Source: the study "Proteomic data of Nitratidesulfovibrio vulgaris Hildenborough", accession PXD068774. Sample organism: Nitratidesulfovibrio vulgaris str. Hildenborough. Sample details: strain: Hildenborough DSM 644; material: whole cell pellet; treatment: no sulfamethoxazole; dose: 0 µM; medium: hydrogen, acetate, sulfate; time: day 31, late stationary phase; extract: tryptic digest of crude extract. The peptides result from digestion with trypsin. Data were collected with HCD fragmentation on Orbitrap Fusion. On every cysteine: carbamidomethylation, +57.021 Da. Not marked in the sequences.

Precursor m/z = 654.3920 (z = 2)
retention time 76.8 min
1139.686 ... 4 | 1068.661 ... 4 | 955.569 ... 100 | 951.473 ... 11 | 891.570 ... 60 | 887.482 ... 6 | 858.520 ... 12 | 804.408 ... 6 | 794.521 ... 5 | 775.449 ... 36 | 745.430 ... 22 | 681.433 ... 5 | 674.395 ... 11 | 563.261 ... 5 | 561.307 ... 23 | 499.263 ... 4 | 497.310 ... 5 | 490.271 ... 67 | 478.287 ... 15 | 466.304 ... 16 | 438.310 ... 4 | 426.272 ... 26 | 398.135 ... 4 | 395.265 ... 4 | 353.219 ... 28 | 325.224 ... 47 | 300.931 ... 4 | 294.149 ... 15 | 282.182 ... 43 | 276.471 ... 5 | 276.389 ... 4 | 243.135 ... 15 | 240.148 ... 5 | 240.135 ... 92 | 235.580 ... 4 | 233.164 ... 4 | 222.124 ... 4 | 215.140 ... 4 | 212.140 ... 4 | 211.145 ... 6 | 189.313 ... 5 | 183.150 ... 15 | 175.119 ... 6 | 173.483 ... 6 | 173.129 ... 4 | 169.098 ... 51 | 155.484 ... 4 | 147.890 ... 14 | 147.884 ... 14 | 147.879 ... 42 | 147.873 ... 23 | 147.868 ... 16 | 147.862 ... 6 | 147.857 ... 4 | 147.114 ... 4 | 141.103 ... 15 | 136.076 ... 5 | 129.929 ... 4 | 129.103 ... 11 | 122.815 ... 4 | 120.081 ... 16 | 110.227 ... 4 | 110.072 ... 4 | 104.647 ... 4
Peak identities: y1 147.114, y2 294.149, y4 490.271, y5 561.307, y6 674.395, y7 745.430, y8 858.520, y9 955.569, y9^2+ 478.287, y10 1068.661, y11 1139.686, b2 169.098, b3 240.135, b4 353.219, y1-18 129.103, y4-64 426.272, y5-64 497.310, y7-64 681.433, y8-64 794.521, y9-64 891.570, b3-18 222.124, a2 141.103, a3 212.140, a4 325.224, internal LP-28 183.150, internal LP 211.145, internal PAL 282.182, internal ALPL 395.265, internal PLALA 466.304
Top candidate: APALPLALAPVM[Oxidation]K 99%
Monoisotopic mass: 1306.7683 Da
Mass error: +0.9 ppm
Share of listed intensity explained: 70%
Backbone bonds with an ion: 10 of 12
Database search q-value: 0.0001
From protein: Menaquinone reductase, molybdopterin-binding-like subunit (qrcB, Q72E84)
Species: Nitratidesulfovibrio vulgaris